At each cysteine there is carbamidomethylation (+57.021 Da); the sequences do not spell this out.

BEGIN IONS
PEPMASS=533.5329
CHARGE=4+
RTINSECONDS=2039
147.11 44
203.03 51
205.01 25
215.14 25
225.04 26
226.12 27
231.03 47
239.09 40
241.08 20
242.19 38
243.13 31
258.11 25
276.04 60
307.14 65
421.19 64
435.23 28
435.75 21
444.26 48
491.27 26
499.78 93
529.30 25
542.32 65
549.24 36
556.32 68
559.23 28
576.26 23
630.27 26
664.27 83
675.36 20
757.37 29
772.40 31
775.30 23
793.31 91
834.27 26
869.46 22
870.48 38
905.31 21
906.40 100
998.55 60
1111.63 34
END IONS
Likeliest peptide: LKKLEEEQIILEDQNCK with an M+1 precursor
Confidence: very likely
Monoisotopic mass: 2129.1038 Da; Share of listed intensity explained: 56%; Protein match: Myosin-9 (MYH9, P35579); Residues: 973-989; Precursor neutral mass: 2130.102 Da (M+1 peak); Order taken from the database: L1-K2, K3-E7
Ions assigned:
147.11 y1
215.14 int(LE-CO)
242.19 b2
243.13 int(LE)
258.11 int(EQ)
307.14 y2
421.19 y3
435.75 b7^2
491.27 b8-NH3^2
499.78 b8^2
549.24 y4
556.32 b9^2
664.27 y5
775.30 y6-H2O
793.31 y6
906.40 y7
998.55 b8
1111.63 b9

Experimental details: Taxonomy: Homo sapiens. Experimental condition: clinical group: rheumatoid arthritis; material: CD19+ B cells; method: LC-MS/MS Q Exactive. The digest was prepared with trypsin. For these spectra the fragmentation method was HCD.